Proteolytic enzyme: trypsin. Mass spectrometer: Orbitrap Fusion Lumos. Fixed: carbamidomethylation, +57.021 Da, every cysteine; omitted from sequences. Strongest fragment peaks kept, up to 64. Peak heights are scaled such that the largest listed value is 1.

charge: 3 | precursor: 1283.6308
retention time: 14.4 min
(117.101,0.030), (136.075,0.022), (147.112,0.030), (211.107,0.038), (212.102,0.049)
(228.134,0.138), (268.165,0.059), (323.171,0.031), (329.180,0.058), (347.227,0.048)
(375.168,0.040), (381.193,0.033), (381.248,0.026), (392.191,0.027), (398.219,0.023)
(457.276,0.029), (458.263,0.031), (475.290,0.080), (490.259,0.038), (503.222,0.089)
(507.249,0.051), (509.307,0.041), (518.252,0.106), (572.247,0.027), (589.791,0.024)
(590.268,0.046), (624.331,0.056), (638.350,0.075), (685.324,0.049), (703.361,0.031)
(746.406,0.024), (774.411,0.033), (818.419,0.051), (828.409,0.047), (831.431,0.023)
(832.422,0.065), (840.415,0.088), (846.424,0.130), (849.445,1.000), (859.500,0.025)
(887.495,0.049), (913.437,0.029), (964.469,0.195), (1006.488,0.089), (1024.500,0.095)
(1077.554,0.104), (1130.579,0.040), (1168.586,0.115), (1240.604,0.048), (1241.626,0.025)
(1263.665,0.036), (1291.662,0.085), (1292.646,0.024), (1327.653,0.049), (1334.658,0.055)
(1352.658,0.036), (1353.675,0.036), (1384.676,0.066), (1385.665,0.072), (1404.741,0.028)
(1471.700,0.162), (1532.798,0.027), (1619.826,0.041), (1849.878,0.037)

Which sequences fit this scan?
VQTPPWHPPGAPSPGLLQDSDSLSGSYLDPNYQSIK
Assignment confidence: firm

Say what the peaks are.
147.11 y1
347.23 y3
475.29 y4
638.35 y5
849.45 y7
964.47 y8
1077.55 y9
1240.60 y10
1327.65 y11
1384.68 y12
1471.70 y13
228.13 b2
329.18 b3
846.42 b7
1168.59 b11
1352.66 b13
1619.83 b16
457.28 y4-H2O
458.26 y4-NH3
831.43 y7-H2O
832.42 y7-NH3
211.11 b2-NH3
828.41 b7-H2O
1334.66 b13-H2O
212.10 internal PN
268.17 internal PGL
323.17 internal PPGA
375.17 internal PNY
381.19 internal PPW
381.25 internal PGLL
503.22 internal PNYQ
509.31 internal PGLLQ
518.25 internal PPWH
624.33 internal PGLLQD
136.08 imm. Y